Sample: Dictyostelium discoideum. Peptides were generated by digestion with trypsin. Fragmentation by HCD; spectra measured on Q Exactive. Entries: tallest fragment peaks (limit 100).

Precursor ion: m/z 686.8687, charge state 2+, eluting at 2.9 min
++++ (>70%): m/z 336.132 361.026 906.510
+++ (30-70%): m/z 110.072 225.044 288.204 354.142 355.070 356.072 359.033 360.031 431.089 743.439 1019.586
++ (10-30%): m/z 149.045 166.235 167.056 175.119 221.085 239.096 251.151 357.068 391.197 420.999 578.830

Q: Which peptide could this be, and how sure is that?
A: ESHLYNLVEIR
Estimated confidence: 99%

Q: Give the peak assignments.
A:
* 110.072 = H immonium
* 175.119 = y1
* 251.151 = internal HL
* 288.204 = y2
* 336.132 = b3-H2O
* 354.142 = b3
* 391.197 = internal LYN
* 578.830 = y9^2
* 743.439 = y6
* 906.510 = y7
* 1019.586 = y8

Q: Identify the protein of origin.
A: Leucine-rich repeat-containing protein (DDB_G0293920, Q54B43), residues 65 to 75.

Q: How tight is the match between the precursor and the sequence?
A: Calculated m/z 686.8646 implies an error of +6.0 ppm.